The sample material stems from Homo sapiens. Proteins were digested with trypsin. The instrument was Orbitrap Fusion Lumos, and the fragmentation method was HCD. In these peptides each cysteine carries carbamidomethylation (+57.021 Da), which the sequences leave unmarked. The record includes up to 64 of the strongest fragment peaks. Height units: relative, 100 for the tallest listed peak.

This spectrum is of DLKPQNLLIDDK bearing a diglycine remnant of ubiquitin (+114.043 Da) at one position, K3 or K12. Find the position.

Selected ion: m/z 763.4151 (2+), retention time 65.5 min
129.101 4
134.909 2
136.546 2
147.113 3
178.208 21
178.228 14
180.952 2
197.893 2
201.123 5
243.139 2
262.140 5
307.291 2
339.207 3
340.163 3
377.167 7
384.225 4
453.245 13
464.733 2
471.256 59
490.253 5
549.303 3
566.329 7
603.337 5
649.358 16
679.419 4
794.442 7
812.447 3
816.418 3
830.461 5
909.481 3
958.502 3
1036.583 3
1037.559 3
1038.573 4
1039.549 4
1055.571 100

So it is K3: DLK(gg)PQNLLIDDK. Putting the modification on K3 matches y3 at 377.167, b3 at 471.256 and y9 at 1055.571; putting it on K12 does not.

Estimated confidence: 99%
Ions assigned: {"1055.571": "y9", "471.256": "b3", "649.358": "y10^2+", "453.245": "b3-H2O", "566.329": "b9-H2O^2+", "377.167": "y3", "262.140": "y2", "830.461": "y7", "201.123": "a2", "490.253": "y4", "603.337": "y5", "129.101": "y1-H2O", "147.113": "y1", "1037.559": "y9-H2O", "812.447": "y7-H2O", "340.163": "internal-PQN", "1036.583": "b8"}